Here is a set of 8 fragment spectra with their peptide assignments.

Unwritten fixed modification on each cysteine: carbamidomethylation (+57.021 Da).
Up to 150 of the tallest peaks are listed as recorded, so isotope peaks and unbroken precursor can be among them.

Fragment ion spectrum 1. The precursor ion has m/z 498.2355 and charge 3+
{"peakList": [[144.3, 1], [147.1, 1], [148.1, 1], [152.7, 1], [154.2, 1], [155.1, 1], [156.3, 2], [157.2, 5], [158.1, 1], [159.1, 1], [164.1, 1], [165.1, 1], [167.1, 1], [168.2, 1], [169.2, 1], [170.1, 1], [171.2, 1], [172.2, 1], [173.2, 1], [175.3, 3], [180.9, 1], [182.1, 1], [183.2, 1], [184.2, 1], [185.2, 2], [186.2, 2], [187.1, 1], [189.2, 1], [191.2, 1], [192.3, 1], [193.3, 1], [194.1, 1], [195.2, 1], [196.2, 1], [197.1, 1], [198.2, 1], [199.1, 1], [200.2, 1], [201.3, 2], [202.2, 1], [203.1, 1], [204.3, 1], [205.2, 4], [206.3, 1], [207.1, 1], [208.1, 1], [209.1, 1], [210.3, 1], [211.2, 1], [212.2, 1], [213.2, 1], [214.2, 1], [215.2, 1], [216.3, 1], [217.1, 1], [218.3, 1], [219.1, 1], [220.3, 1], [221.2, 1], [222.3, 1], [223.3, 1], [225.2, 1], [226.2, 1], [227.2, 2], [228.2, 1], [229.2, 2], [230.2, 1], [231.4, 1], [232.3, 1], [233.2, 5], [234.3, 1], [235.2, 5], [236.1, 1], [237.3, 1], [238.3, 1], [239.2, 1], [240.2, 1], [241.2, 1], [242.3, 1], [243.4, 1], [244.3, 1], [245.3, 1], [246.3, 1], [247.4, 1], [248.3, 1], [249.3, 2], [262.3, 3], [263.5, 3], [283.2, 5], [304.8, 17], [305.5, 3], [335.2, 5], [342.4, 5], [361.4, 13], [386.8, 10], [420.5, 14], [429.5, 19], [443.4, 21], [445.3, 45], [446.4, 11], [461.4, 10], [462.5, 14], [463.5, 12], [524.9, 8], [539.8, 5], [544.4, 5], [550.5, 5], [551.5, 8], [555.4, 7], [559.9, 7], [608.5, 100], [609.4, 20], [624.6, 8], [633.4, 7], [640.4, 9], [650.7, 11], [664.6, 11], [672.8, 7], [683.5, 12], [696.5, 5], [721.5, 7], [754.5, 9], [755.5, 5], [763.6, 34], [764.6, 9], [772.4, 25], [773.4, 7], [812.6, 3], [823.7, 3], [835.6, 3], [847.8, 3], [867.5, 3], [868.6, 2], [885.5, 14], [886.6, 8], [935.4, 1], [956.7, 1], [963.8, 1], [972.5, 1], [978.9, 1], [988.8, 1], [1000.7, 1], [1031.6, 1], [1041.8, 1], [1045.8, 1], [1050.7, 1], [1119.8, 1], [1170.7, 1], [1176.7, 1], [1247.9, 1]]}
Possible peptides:
* EGHMMDALYAQVK 99%
Mods: none
Theoretical neutral mass: 1491.6850 Da
Cleavages seen: 4 of 12
Protein: Partitioning defective 3 homolog (PARD3, Q8TEW0)
Stretches of unproven order: E1-A7, A10-Q11, V12-K13
What each peak is: y_2-17 = 229.2; y_5^2 = 304.8; b_6-18^2 = 342.4; y_6^2 = 361.4; b_7^2 = 386.8; b_8^2 = 443.4; y_4 = 445.3; y_4 13C = 446.4; b_9^2 = 524.9; b_10-18^2 = 551.5; y_5 = 608.5; y_5 13C = 609.4; b_11^2 = 624.6; y_6 = 721.5; b_7-18 = 754.5; b_7-18 13C = 755.5; b_7 = 772.4; b_7 13C = 773.4; b_8-18 = 867.5; b_8-18 13C = 868.6; b_8 = 885.5; b_8 13C = 886.6

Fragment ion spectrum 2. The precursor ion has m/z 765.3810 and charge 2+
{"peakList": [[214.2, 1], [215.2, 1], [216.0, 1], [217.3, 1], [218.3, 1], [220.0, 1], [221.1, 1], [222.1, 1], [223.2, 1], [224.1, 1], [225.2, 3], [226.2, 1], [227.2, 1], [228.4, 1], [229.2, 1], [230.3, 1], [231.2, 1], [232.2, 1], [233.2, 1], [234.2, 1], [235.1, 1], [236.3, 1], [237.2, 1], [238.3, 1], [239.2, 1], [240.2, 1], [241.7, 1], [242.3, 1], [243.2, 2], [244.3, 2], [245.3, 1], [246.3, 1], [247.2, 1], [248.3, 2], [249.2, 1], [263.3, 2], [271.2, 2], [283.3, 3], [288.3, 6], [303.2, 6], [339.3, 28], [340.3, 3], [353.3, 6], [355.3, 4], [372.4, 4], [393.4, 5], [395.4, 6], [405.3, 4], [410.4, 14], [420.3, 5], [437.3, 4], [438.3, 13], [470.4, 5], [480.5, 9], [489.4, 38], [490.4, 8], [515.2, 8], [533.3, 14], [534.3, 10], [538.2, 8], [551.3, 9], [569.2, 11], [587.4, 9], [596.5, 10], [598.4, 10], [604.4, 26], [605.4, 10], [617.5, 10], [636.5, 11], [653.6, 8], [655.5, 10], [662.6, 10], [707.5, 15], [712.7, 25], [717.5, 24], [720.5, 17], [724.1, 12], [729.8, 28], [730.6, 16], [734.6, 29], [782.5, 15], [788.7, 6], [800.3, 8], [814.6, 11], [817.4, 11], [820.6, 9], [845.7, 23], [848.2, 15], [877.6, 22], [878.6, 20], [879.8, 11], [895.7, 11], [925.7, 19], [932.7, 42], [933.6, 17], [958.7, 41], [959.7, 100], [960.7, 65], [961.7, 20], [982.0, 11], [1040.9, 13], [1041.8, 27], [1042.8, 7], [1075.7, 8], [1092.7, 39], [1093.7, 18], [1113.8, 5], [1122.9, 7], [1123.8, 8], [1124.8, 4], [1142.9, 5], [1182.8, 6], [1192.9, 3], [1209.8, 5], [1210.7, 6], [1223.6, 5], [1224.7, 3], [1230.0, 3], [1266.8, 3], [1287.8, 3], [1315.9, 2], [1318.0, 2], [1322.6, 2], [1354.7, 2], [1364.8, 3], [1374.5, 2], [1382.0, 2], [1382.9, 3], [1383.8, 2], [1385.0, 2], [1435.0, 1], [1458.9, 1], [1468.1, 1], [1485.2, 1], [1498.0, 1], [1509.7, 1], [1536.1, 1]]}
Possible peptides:
* [-17.0265]-QINVCSQLDWKR 99%
Mods: cyclisation to pyroglutamate on the N-terminus
Theoretical neutral mass: 1528.7456 Da
Cleavages seen: 9 of 11
Protein: Nuclear pore complex protein Nup98-Nup96 (NUP98, P52948)
Stretches of unproven order: Q1-I2, K11-R12
What each peak is: b_2 = 225.2; y_2 = 303.2; b_3 = 339.3; a_4 = 410.4; b_4-18 = 420.3; b_4 = 438.3; y_3 = 489.4; y_3 13C = 490.4; y_4-17 or y_9-18^2 = 587.4; y_9^2 = 596.5; b_5 = 598.4; y_4 = 604.4; y_4 13C = 605.4; y_10^2 = 653.6; y_5 = 717.5; y_6 = 845.7; y_7 = 932.7; y_7 13C = 933.6; y_8-17 = 1075.7; y_8 = 1092.7; y_8 13C = 1093.7; b_10-17 = 1210.7; y_10-18 = 1287.8

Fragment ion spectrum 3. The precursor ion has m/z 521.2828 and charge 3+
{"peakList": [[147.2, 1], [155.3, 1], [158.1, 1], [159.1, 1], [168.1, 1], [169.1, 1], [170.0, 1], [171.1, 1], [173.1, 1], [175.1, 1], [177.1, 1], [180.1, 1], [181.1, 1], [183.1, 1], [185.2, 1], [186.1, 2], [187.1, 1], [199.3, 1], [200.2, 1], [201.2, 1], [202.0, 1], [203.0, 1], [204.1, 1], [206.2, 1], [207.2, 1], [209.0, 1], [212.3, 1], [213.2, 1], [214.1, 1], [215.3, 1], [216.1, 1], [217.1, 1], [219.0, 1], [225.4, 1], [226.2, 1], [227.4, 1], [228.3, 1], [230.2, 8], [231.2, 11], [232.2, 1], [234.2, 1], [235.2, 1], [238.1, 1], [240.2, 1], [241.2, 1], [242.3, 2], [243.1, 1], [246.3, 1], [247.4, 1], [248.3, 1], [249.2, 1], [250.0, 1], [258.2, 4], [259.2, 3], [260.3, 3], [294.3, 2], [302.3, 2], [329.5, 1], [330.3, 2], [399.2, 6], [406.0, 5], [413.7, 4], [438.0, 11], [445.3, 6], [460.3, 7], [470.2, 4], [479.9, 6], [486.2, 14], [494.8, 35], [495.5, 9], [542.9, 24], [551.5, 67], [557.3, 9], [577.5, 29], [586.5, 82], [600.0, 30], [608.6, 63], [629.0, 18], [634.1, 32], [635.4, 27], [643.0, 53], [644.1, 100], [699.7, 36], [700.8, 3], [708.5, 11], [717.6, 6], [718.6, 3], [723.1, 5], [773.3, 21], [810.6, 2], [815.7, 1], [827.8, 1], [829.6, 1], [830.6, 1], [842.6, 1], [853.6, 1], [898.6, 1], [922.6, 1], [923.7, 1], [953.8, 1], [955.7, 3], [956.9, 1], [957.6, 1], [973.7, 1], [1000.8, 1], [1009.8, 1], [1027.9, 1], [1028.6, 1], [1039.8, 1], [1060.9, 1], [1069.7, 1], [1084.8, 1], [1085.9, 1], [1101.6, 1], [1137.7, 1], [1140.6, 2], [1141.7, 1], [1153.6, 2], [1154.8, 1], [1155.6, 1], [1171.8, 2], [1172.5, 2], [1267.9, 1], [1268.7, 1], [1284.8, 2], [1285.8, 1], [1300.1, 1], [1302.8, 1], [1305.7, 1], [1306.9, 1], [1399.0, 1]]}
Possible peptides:
* QFANLNREESILK 99%
Mods: none
Theoretical neutral mass: 1560.8260 Da
Cleavages seen: 8 of 12
Protein: Focal adhesion kinase 1 (PTK2, Q05397)
Stretches of unproven order: R7-E9, S10-I11, L12-K13
What each peak is: b_2-18 = 258.2; y_2 = 260.3; y_10^3 = 406.0; b_7-18^2 = 413.7; y_7^2 = 438.0; y_4 = 460.3; y_8-17^2 or y_8-18^2 = 486.2; y_8^2 = 494.8; y_9^2 = 551.5; b_5-17 = 557.3; b_10-18^2 = 586.5; y_10^2 = 608.6; b_11-18^2 = 643.0; y_11^2 = 644.1; b_12-18^2 or b_12-17^2 = 699.7; b_12^2 or y_12-18^2 = 708.5; y_12^2 = 717.6

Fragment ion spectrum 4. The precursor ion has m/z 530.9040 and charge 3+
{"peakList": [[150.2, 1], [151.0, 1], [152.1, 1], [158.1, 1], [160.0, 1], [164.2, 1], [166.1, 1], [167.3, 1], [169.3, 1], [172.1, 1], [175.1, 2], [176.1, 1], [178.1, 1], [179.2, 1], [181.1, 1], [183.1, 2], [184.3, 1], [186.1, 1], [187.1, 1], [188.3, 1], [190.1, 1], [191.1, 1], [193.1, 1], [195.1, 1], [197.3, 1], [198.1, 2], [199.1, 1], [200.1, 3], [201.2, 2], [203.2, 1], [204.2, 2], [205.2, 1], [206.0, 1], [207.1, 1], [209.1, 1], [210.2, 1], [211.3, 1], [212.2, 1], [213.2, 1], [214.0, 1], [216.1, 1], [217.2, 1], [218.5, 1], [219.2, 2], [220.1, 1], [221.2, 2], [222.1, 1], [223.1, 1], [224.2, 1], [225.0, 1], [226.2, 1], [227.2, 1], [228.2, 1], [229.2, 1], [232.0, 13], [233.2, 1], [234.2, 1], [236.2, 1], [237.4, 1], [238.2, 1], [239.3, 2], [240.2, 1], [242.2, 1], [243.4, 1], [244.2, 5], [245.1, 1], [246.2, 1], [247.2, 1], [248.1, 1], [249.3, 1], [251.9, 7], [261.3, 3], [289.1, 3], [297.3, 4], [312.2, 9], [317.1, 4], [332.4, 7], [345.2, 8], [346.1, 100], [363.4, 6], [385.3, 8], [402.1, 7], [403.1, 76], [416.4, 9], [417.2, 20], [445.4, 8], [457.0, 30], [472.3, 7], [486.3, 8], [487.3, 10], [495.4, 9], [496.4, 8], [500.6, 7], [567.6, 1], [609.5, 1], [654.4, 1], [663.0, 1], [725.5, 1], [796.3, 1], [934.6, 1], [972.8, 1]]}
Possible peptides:
* TDRGGDSGGGDRGGGGGR 95%
Mods: none
Theoretical neutral mass: 1589.6891 Da
Cleavages seen: 6 of 17
Protein: Sonic hedgehog protein (SHH, Q15465)
Stretches of unproven order: T1-G5, S7-G13, G17-R18
What each peak is: y_2 = 232.0; b_5^2 = 244.2; y_3 = 289.1; a_3 or b_7^2 = 345.2; y_4 = 346.1; y_5 = 403.1; y_12-18^2 = 486.3; b_5 = 487.3; y_12^2 = 495.4

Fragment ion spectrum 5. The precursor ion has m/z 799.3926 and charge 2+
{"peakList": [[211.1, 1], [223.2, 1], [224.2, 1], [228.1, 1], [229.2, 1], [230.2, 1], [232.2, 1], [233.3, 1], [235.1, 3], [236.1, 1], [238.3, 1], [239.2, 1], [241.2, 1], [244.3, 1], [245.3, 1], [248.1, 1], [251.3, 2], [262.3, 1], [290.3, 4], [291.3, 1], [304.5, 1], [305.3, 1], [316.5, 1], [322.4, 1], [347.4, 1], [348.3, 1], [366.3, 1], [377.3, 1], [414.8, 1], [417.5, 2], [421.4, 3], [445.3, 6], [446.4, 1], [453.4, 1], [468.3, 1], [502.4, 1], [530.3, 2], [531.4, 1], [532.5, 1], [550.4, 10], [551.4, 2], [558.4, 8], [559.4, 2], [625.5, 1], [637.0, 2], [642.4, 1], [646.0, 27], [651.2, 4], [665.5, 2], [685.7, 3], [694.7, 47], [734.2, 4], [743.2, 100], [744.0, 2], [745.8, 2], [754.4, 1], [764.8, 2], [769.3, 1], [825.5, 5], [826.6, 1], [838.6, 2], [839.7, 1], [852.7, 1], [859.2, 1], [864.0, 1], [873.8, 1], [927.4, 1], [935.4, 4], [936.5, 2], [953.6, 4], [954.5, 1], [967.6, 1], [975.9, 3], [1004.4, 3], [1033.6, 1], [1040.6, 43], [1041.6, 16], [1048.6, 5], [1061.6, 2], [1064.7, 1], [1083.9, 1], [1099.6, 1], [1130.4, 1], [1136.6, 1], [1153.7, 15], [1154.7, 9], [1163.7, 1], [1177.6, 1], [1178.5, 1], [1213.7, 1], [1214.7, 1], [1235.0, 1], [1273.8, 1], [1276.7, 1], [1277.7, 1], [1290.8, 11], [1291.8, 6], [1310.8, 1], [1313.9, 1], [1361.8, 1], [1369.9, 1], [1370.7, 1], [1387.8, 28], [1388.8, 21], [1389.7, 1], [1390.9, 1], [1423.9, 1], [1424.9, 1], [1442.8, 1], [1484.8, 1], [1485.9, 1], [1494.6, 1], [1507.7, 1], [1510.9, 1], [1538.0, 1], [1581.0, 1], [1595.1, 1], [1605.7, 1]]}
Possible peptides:
* LPPHISQCDEVFR 99%
Mods: only the fixed ones
Theoretical neutral mass: 1596.7719 Da
Cleavages seen: 10 of 12
Protein: SH3 and PX domain-containing protein 2A (SH3PXD2A, Q5TCZ1)
Stretches of unproven order: V11-R13
What each peak is: b_3-18 = 290.3; a_4 = 417.5; y_3 = 421.4; b_4 = 445.3; b_4 13C = 446.4; a_5 = 530.3; y_4 = 550.4; y_4 13C = 551.4; b_5 = 558.4; b_5 13C = 559.4; y_10-18^2 = 637.0; y_10^2 = 646.0; y_5 = 665.5; y_11^2 = 694.7; y_12-18^2 = 734.2; y_12^2 = 743.2; y_6 = 825.5; y_6 13C = 826.6; y_7-18 = 935.4; y_7 = 953.6; y_7 13C = 954.5; y_8 = 1040.6; y_8 13C = 1041.6; b_9 = 1048.6; y_9 = 1153.7; y_9 13C = 1154.7; y_10 = 1290.8; y_10 13C = 1291.8; y_11 = 1387.8; y_11 13C = 1388.8

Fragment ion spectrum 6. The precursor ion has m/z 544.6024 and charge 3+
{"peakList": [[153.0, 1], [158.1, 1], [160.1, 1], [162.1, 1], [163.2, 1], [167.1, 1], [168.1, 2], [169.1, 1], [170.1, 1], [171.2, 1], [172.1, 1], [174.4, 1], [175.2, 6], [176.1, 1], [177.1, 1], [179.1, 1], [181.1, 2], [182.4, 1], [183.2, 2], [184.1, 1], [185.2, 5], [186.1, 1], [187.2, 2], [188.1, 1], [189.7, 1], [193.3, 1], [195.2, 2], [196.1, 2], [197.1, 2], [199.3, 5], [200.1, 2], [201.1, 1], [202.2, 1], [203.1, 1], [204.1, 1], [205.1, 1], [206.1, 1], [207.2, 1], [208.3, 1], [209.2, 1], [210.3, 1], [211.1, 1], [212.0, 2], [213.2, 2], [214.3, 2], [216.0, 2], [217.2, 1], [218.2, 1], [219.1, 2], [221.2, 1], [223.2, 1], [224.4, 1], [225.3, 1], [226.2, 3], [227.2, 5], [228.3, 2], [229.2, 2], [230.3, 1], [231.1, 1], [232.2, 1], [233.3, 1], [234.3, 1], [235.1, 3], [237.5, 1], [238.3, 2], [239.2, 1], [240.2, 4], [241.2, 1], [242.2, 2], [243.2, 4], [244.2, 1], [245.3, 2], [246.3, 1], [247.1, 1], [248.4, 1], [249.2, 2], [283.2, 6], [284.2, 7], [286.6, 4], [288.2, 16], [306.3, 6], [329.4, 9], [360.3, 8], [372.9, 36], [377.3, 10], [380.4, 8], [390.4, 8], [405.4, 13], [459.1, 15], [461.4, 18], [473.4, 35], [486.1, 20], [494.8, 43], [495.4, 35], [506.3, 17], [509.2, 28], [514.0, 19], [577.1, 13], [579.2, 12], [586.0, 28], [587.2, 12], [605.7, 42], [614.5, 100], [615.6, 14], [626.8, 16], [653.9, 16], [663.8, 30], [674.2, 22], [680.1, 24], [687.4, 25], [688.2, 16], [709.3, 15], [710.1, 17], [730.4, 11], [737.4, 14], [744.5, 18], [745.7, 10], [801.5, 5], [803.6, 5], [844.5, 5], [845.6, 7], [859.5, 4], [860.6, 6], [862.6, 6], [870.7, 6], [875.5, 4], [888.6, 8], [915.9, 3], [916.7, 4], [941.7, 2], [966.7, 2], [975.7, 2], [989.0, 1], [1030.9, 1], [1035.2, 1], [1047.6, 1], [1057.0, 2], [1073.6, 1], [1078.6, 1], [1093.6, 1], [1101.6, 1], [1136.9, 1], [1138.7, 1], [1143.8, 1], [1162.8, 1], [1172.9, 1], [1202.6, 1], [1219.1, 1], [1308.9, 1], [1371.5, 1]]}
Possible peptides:
* GTFVGPQGGSPWAQSR 99%
Mods: none
Theoretical neutral mass: 1630.7852 Da
Cleavages seen: 10 of 15
Protein: Protein FAM83G (FAM83G, A6ND36)
Stretches of unproven order: G1-T2, P6-Q7, S10-W12, Q14-S15
What each peak is: y_1 = 175.2; b_3-18 = 288.2; b_3 = 306.3; b_8^2 = 372.9; a_4 = 377.3; y_3 = 390.4; b_4 = 405.4; y_4 = 461.4; y_9^2 = 473.4; y_11-18^2 = 577.1; y_11^2 = 586.0; y_12-18^2 = 605.7; y_12^2 = 614.5; y_13^2 = 663.8; b_7 = 687.4; y_14^2 = 737.4; y_6 or b_8 = 744.5; b_9 = 801.5; y_8 or b_10 = 888.6

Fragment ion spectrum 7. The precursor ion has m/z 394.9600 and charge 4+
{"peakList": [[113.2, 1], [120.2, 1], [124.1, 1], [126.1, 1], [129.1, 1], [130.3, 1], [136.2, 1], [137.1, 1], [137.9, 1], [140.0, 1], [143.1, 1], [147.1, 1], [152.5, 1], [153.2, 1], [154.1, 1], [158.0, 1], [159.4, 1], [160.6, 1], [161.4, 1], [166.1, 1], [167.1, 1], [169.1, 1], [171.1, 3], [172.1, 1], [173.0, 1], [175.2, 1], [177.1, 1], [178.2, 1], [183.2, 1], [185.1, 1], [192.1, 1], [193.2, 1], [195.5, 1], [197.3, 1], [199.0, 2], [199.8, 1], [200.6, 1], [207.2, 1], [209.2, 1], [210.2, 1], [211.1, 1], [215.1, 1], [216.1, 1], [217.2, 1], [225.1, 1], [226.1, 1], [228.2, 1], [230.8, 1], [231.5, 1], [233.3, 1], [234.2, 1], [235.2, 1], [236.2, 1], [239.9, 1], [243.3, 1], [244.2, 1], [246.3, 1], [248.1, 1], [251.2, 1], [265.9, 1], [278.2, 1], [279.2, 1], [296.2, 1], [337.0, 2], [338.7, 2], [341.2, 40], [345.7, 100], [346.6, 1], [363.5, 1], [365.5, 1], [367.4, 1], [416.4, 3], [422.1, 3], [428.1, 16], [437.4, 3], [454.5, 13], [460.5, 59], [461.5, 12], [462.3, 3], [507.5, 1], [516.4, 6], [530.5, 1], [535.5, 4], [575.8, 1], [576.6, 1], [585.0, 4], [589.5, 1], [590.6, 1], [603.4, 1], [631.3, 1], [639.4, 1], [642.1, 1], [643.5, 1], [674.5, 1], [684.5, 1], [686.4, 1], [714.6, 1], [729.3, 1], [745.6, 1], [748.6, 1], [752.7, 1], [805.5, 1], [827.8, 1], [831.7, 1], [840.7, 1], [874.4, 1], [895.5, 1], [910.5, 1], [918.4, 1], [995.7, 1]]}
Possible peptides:
* KDAHPALDANGAALGR 85%
* anything else 15%
Mods: none
Theoretical neutral mass: 1575.8118 Da
Cleavages seen: 1 of 15
Protein: Adhesion G protein-coupled receptor A1 (ADGRA1, Q86SQ6)
Stretches of unproven order: K1-A9, N10-R16
What each peak is: b_10^3 or y_3 = 345.7; b_9^2 = 460.5

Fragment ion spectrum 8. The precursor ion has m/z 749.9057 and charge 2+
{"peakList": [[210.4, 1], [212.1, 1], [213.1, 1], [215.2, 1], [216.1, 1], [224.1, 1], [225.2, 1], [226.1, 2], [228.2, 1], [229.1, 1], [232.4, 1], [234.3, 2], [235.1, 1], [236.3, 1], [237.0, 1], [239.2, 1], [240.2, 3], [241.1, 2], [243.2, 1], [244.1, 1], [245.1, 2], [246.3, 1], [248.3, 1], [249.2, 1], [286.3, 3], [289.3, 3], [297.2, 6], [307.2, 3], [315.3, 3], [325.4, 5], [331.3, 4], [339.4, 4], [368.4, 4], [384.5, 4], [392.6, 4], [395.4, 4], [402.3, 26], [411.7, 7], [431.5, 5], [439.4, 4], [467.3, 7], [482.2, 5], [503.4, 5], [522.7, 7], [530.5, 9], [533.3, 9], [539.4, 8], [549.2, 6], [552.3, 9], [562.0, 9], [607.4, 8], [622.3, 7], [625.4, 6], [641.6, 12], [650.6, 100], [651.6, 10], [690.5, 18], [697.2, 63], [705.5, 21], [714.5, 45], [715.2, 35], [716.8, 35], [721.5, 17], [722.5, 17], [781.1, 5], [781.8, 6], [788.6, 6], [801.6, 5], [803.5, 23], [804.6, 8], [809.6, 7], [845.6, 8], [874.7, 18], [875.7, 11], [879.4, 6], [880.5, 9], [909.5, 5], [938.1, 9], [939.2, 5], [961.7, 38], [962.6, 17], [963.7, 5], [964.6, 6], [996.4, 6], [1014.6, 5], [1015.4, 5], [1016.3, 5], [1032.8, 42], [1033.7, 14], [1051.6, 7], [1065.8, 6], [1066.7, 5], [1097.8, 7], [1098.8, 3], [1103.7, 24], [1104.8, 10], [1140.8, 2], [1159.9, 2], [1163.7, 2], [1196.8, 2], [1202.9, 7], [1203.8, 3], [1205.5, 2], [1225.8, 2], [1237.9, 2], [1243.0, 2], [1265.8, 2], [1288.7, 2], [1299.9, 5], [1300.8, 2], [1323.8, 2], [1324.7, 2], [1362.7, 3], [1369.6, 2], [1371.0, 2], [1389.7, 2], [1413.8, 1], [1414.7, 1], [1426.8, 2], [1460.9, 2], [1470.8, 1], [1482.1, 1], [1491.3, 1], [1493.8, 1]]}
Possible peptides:
* AGAPVAASALCKPASK 99%
Mods: only the fixed ones
Theoretical neutral mass: 1497.7973 Da
Cleavages seen: 12 of 15
Protein: Trinucleotide repeat-containing gene 6C protein (TNRC6C, Q9HCJ0)
Stretches of unproven order: G2-A3, P13-A14, S15-K16
What each peak is: b_4 = 297.2; a_5 = 368.4; y_4 = 402.3; a_6 = 439.4; b_6 = 467.3; y_5 = 530.5; y_11^2 = 552.3; b_8-18 = 607.4; b_8 = 625.4; y_13-18^2 = 641.6; y_13^2 = 650.6; y_6 = 690.5; y_15-18^2 = 705.5; y_15^2 = 714.5; y_7 = 803.5; y_7 13C = 804.6; b_10 = 809.6; y_8 = 874.7; y_8 13C = 875.7; y_9 = 961.7; y_9 13C = 962.6; y_10-18 = 1014.6; y_10 = 1032.8; y_10 13C = 1033.7; b_12 = 1097.8; b_12 13C = 1098.8; y_11 = 1103.7; y_11 13C = 1104.8; y_12 = 1202.9; y_12 13C = 1203.8; b_14 = 1265.8; y_13 = 1299.9; y_13 13C = 1300.8

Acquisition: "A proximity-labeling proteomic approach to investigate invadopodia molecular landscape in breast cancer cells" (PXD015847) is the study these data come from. The sample analysed here came from Homo sapiens. The peptides come from proteins digested with trypsin. Mass spectrometer: LTQ Orbitrap Velos. The fragment scans are low resolution (about ±0.5 m/z).